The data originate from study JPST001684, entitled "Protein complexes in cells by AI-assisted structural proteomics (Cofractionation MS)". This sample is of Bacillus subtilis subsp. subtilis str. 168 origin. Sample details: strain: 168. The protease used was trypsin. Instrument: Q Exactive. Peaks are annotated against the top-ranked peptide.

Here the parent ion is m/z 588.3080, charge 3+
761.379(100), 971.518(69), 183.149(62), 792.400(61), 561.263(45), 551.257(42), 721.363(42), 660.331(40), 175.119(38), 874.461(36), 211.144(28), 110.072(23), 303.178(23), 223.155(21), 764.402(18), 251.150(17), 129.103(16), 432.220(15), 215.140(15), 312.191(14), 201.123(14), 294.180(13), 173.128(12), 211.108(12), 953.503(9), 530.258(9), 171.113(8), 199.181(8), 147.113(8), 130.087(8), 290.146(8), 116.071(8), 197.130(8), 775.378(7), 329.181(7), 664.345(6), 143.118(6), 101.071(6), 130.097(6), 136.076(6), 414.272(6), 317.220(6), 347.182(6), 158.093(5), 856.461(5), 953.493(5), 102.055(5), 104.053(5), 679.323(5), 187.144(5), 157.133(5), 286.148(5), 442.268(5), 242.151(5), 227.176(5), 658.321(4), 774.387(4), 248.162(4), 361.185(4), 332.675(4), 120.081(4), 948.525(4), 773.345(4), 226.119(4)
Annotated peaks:
175.12: y1
303.18: y2
432.22: y3
561.26: y4
660.33: y5
761.38: y6
874.46: y7
971.52: y8
251.15: b2
551.26: b5
664.35: b6
332.68: b6++
721.36: b7
361.19: b7++
792.40: b8
158.09: y1-NH3
286.15: y2-NH3
856.46: y7-H2O
953.50: y8-H2O
347.18: b3-H2O
774.39: b8-H2O
775.38: b8-NH3
223.16: a2
764.40: a8
143.12: int(LG-CO)
171.11: int(LG)
173.13: int(TV-CO)
183.15: int(PL-CO)
187.14: int(LT-CO)
197.13: int(LT-H2O)
201.12: int(TV)
211.14: int(PL)
215.14: int(LT)
226.12: int(GAP)
242.15: int(LGA)
294.18: int(PLT-H2O)
312.19: int(PLT)
101.07: Imm-Q
102.06: Imm-E
110.07: Imm-H
Peptide call: HINGELGAPLTVEEQR [confident]
Modifications: none | Chemical formula: C75H123N23O26 | Precursor mass error: +0.7 ppm | Intensity explained: 85% | Bond coverage: 12 of 15 | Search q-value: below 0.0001 | Species: Bacillus subtilis | Order taken from the database: H1-I2, N3-E5